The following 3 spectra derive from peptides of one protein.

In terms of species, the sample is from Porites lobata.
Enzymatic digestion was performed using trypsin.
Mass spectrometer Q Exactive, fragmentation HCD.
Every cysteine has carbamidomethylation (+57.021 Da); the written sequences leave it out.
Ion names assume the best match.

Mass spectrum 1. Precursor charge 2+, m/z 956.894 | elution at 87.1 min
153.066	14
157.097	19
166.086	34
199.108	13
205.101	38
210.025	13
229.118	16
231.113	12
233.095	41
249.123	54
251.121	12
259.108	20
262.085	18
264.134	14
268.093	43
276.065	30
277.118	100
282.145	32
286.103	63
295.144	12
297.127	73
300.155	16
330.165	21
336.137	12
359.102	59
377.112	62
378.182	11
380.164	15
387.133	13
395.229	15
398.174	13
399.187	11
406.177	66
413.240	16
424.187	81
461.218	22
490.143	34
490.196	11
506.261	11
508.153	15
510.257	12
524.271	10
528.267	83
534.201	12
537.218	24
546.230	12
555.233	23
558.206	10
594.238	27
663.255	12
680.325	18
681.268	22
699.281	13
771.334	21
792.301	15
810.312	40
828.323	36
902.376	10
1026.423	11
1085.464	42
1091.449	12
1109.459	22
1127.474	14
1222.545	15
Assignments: 166.086 y1 +F; 297.127 y2 +M; 398.174 y3 +T; 558.206 y4 +C; 1085.464 y9; 277.118 b2 +EF; 424.187 b3 +F; 699.281 b6 +M[Oxidation]GA; 828.323 b7 +E; 1026.423 b9 +PT; 1127.474 b10 +T; 380.164 y3-H2O; 259.108 b2-H2O; 406.177 b3-H2O; 681.268 b6-H2O; 810.312 b7-H2O; 1109.459 b10-H2O; 1222.545 b11-H2O; 249.123 a2; 199.108 internal PT; 205.101 internal TM-CO; 229.118 internal ID; 233.095 internal TM; 262.085 internal CT; 276.065 internal DC; 282.145 internal PTT-H2O; 295.144 internal FF; 300.155 internal PTT; 330.165 internal TID; 359.102 internal DCT-H2O; 377.112 internal DCT; 399.187 internal AEPT; 413.240 internal PTTI; 490.196 internal TIDC; 508.153 internal DCTM; 528.267 internal PTTID
Top hit: EFFM[Oxidation]GAEPTTIDCTMF (0.99)

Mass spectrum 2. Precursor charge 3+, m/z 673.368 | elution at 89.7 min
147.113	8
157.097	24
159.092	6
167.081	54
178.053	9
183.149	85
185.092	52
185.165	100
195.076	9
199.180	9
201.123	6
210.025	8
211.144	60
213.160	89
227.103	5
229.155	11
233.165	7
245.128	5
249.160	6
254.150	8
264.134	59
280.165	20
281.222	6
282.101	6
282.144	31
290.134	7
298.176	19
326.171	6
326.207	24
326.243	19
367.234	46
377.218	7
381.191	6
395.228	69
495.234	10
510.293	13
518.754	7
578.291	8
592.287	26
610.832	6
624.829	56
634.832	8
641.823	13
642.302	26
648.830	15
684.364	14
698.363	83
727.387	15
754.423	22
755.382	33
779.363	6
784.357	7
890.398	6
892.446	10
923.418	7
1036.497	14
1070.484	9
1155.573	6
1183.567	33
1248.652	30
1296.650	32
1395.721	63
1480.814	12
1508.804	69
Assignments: 229.155 y2 +LP; 326.207 y3 +P; 510.293 y5 +PS; 213.160 b2 +VI; 326.243 b3 +I; 754.423 b6 +YQH; 1248.652 b10; 624.829 b10^2; 1395.721 b11 +F; 698.363 b11^2; 1508.804 b12 +I; 211.144 y2-H2O; 395.228 y4-H2O; 185.165 a2; 1480.814 a12; 157.097 internal PS-CO; 167.081 internal PS-H2O; 185.092 internal PS; 264.134 internal PSP-H2O; 280.165 internal IPS-H2O; 282.144 internal PSP; 298.176 internal IPS; 381.191 internal PPW; 495.234 internal PPWN; 642.302 internal PPWNF; 755.382 internal PPWNFI; 159.092 Imm-W
Top hit: VIIYQHPPWNFIPSPLP (0.99)

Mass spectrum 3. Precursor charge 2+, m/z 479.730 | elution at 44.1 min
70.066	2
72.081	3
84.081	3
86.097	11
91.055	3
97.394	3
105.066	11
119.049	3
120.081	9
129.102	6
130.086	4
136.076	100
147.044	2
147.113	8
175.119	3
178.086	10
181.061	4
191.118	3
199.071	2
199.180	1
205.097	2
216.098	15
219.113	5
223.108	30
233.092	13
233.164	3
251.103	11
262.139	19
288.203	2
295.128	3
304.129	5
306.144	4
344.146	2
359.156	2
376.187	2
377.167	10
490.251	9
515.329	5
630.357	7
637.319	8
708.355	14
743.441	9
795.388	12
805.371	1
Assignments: 147.113 y1 +K; 262.139 y2 +D; 377.167 y3 +D; 490.251 y4 +L; 637.319 y5 +F; 708.355 y6 +A; 795.388 y7 +S; 251.103 b2 +YS; 129.102 y1-H2O; 130.086 y1-NH3; 359.156 y3-H2O; 233.092 b2-H2O; 304.129 b3-H2O; 223.108 a2; 191.118 internal AF-CO; 219.113 internal AF; 306.144 internal SAF; 344.146 internal LDD; 376.187 internal FLD; 84.081 Imm-K-NH3; 86.097 Imm-L/I; 120.081 Imm-F; 136.076 Imm-Y
Top hit: YSAFLDDK (0.99)

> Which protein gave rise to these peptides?
Failed axon connections protein (PLOB_00025530, A0ABN8NQE3).

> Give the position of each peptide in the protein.
VIIYQHPPWNFIPSPLP (76-92), YSAFLDDK (236-243), EFFMGAEPTTIDCTMF (244-259).

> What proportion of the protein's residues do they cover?
Covered: 41 of 422 residues = 10%.